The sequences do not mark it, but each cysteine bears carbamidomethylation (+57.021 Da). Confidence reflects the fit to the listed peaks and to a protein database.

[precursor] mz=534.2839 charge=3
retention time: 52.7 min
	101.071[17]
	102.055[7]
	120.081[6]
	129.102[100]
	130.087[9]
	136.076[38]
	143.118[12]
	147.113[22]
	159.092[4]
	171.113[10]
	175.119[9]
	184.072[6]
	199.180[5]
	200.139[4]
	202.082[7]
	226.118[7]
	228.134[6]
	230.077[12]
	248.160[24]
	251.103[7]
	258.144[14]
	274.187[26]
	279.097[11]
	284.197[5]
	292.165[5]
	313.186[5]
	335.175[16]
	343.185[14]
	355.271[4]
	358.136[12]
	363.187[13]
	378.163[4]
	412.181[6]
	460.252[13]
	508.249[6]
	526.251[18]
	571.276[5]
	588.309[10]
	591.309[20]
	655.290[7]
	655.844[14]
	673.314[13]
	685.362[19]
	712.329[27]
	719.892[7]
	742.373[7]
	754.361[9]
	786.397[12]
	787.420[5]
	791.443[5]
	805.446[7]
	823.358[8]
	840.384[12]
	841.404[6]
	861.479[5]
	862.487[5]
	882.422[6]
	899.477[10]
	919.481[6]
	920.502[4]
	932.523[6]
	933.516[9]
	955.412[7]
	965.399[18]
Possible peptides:
1. YKDYVAAAKPAFEK (90%)
Chemical formula: C76H113N17O21; Theoretical neutral mass: 1599.8297 Da; Explained intensity: 32%; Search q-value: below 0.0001; Measured neutral mass: 1599.830 Da; Order not fixed by the main ion series: Y1-K2, D3-V5, P10-E13
Annotated peaks:
102.055	E immonium
120.081	F immonium
129.102	y1-18
130.087	y1-17
136.076	Y immonium
147.113	y1
258.144	y2-18
292.165	b2
591.309	y5
861.479	y8
862.487	y8 isotope
882.422	b8
932.523	y9
Likely also present: NDQWYDTK, 2+, precursor 535.23. Ions: b2 230.077, y2 248.160, b3 358.136, y3 363.187, y4 526.251, y5 712.329, y6 840.384, y7 955.412

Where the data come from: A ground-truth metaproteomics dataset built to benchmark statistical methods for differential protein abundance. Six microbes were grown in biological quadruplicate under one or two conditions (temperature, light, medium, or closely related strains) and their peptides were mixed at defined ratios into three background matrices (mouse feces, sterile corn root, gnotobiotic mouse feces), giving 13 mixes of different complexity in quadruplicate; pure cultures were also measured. Proteins were cut into peptides with trypsin. Setup: Orbitrap Exploris 480, HCD.